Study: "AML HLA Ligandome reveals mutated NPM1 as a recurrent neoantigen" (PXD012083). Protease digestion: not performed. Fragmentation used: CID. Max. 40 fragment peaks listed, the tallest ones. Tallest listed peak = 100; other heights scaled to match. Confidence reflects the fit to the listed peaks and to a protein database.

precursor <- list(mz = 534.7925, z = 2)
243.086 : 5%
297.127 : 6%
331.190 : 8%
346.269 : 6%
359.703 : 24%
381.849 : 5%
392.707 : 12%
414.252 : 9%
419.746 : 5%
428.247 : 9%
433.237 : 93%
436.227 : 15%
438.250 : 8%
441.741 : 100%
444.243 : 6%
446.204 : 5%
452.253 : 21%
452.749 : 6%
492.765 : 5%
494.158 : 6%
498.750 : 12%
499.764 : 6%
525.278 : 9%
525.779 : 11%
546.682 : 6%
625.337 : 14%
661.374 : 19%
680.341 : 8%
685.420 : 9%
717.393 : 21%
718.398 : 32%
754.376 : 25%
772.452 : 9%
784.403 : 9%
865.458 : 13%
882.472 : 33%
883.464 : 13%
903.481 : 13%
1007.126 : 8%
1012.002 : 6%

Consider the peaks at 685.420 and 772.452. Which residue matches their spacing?
The gap equals 87.032 and corresponds to serine (S), which has a residue mass of 87.032.

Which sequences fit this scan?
{"SVKEKISMF": "99%"}

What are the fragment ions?
297.127 y2, 625.337 y5, 754.376 y6, 882.472 y7, 441.741 y7^2, 444.243 b4, 685.420 b6, 772.452 b7, 903.481 b8, 452.253 b8^2, 865.458 y7-NH3, 525.779 precursor-H2O^2

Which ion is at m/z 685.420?
The peak at m/z 685.420 belongs to b6, i.e. the first 6 residues (SVKEKI), charge 1+.

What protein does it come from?
CTP synthase 1 (CTPS1, P17812), residues 225 to 233.

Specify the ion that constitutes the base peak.
The annotation at m/z 441.741 is y7^2, which stands for the last 7 residues (KEKISMF), charge 2+.